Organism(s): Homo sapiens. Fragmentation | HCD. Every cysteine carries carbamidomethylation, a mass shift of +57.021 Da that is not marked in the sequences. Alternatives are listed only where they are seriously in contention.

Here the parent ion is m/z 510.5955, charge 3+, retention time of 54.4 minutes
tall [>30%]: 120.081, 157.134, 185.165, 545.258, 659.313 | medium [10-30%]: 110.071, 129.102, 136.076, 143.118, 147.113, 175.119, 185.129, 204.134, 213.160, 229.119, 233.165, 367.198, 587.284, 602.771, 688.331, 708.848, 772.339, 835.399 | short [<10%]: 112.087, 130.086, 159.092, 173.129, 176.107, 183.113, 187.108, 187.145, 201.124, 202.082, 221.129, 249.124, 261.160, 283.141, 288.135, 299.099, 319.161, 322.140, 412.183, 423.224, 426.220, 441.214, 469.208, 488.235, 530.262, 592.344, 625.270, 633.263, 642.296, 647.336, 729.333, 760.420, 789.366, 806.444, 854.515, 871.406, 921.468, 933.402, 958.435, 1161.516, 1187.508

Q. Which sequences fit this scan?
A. {"IVLDNSVFSEHRN": "high"}

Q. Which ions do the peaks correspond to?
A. 185.165 a2 | 659.313 y11++ | 120.081 imm(F) | 545.258 y9++ | 213.160 b2 | 708.848 y12++ | 602.771 y10++ | 772.339 y6-NH3 | 110.071 imm(H) | 229.119 internal LD | 201.124 internal LD-CO | 789.366 y6 | 625.270 y5-NH3 | 112.087 imm(R-NH3) | 1187.508 y10-NH3 | 871.406 y7-NH3 | 426.220 y3 | 642.296 y5 | 958.435 y8-NH3 | 488.235 y8++ | 202.082 internal NS | 187.108 internal SV